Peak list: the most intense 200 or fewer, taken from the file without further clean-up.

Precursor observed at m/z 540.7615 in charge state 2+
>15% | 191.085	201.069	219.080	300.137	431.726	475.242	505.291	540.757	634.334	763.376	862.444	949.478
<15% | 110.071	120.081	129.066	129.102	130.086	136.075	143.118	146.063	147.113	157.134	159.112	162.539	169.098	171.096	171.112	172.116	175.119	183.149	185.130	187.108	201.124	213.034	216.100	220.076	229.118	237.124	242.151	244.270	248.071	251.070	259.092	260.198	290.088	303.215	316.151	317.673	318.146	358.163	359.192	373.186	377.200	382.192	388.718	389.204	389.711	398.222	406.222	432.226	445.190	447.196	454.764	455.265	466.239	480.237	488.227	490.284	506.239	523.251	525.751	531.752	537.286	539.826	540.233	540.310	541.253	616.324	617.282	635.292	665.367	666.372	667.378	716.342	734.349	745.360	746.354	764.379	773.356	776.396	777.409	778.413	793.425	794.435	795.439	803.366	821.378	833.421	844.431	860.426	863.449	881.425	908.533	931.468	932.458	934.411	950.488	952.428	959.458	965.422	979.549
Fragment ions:
- 147.113: y1 +K
- 303.215: y2 +R
- 406.222: y3 +C
- 505.291: y4 +V
- 634.334: y5 +E
- 317.673: y5²⁺
- 763.376: y6 +E
- 382.192: y6²⁺
- 862.444: y7 +V
- 431.726: y7²⁺
- 949.478: y8 +S
- 475.242: y8²⁺
- 219.080: b2 +MS
- 318.146: b3 +V
- 934.411: b8
- 129.102: y1-H2O
- 130.086: y1-NH3
- 616.324: y5-H2O
- 745.360: y6-H2O
- 373.186: y6-H2O²⁺
- 844.431: y7-H2O
- 931.468: y8-H2O
- 932.458: y8-NH3
- 466.239: y8-H2O²⁺
- 201.069: b2-H2O
- 300.137: b3-H2O
- 191.085: a2
- 531.752: precursor-H2O²⁺
- 159.112: internal SV-CO
- 169.098: internal SV-H2O
- 187.108: internal SV
- 201.124: internal VE-CO
- 229.118: internal VE
- 259.092: internal EE
- 316.151: internal SVE
- 358.163: internal VEE
- 445.190: internal SVEE
- 488.227: internal EVCR
- 432.226: y7²⁺ M+1
- 764.379: y6 M+1
- 863.449: y7 M+1
- 950.488: y8 M+1
Best hit: MSVEEVCRK (prob. 99%)
Modified residues: none
Formula: C43H77N13O15S2
Monoisotopic mass: 1079.5104 Da
Precursor mass error: -1.8 ppm
Matched intensity: 66%
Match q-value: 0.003
Order taken from the database: none

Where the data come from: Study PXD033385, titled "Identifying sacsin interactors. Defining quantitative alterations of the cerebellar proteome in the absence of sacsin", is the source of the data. Organisms in this study: Homo sapiens and Mus musculus. Experimental condition: strain: C57BL/6; material: cerebellum; genotype: Sacs knockout; extract: whole tissue lysate (8 M urea); method: Orbitrap Exploris 480. Proteins were proteolysed with trypsin. Peptide fragmentation: HCD.